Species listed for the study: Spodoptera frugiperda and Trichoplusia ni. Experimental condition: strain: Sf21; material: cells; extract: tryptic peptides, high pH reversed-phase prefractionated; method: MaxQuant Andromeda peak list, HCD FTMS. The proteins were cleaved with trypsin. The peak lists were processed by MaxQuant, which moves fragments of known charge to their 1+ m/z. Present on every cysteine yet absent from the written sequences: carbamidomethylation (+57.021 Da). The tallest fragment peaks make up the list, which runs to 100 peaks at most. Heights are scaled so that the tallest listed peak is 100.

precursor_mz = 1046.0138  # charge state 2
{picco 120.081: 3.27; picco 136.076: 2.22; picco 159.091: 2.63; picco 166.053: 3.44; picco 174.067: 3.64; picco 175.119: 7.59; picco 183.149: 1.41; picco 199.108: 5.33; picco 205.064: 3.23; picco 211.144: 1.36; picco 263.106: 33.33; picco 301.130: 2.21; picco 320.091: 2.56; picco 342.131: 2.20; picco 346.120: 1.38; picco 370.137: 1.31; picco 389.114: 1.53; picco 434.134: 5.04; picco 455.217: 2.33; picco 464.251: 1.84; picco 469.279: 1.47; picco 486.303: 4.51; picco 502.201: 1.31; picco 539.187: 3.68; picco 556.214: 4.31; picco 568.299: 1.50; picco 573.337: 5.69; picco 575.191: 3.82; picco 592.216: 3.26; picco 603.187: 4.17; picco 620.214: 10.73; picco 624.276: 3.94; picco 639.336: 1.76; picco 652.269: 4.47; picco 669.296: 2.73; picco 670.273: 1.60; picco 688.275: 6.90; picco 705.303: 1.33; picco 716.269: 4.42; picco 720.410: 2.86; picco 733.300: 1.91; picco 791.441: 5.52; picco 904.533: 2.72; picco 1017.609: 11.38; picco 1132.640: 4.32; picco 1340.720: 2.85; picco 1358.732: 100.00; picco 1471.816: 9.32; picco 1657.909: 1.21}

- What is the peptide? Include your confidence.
  M(ox)GDNWIPEDILAFSPTLR
Certainty: secure, 99%

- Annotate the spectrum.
  1358.732 [y12], 1017.609 [y9], 620.214 [b5], 1471.816 [y13], 175.119 [y1], 573.337 [y5], 791.441 [y7], 199.108 [PT internal], 434.134 [b4], 486.303 [y4], 716.269 [b6-NH3], 1132.640 [y10], 556.214 [b5-CH4SO], 603.187 [b5-NH3], 120.081 [imm. F], 592.216 [a5], 205.064 [b2], 720.410 [y6], 1340.720 [y12-H2O], 669.296 [b6-CH4SO], 904.533 [y8], 159.091 [imm. W], 320.091 [b3], 455.217 [IPED internal], 301.130 [NW internal], 342.131 [PED internal], 733.300 [b6], 639.336 [PEDILA internal], 568.299 [PEDIL internal], 469.279 [y4-NH3], 183.149 [IP-CO internal], 211.144 [IP internal], 705.303 [a6], 370.137 [b4-CH4SO], 1657.909 [y14]

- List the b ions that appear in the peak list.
  b2, b3, b4, b5 and b6.

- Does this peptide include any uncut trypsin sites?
  None.